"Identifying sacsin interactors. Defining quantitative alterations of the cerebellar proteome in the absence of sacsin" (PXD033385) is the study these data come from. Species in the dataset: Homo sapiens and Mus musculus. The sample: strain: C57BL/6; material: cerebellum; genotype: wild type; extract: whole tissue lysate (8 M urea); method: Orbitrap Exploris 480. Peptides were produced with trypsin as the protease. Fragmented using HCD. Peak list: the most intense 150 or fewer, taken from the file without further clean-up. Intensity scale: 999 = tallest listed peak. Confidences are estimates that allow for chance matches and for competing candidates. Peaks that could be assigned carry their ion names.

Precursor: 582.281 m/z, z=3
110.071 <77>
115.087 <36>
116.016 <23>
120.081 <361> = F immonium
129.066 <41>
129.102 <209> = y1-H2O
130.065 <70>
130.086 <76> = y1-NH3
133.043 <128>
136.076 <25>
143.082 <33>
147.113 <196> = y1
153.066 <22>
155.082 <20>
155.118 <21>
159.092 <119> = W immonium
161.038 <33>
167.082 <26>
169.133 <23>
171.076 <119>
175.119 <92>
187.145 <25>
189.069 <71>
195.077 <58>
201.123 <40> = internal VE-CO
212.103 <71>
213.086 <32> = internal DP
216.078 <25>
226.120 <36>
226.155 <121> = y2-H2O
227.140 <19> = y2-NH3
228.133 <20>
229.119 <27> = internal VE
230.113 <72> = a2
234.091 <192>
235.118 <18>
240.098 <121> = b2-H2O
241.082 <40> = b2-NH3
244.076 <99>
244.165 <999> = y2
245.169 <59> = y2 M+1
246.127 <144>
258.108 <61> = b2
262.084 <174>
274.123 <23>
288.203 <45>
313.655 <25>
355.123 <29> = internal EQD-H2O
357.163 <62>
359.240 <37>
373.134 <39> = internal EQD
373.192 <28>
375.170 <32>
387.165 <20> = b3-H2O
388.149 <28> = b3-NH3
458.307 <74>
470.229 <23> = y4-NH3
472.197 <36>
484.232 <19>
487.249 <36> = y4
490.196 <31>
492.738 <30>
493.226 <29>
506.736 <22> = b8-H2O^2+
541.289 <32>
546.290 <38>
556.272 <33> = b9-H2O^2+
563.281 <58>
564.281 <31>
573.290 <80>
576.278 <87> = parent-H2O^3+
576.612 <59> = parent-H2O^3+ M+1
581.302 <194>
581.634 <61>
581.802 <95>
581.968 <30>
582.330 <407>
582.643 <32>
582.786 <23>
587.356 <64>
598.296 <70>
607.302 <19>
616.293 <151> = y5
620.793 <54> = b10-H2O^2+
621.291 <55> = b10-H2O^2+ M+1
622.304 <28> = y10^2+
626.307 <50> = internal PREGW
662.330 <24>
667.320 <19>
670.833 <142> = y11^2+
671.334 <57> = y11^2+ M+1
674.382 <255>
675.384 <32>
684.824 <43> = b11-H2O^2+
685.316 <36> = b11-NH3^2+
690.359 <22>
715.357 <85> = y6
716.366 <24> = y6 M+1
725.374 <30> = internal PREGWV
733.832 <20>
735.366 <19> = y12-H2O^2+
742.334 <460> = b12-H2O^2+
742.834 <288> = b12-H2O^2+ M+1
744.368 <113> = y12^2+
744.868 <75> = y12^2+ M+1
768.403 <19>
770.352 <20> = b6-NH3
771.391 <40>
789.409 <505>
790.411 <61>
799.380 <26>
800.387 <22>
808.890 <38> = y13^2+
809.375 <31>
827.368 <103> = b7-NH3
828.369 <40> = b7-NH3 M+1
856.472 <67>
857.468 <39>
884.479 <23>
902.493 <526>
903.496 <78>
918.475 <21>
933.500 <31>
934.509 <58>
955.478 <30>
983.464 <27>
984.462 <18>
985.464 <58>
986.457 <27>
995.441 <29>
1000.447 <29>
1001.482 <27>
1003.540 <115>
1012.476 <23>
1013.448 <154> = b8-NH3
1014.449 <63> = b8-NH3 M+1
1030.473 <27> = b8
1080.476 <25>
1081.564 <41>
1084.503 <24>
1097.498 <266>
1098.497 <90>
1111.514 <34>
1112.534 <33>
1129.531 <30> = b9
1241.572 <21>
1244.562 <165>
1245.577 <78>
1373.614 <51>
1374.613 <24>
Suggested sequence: QEFPREGWVEQDPK
Confidence in the match: 99%
Other possibilities: none found
PTMs: none
Calculated mass: 1743.8216 Da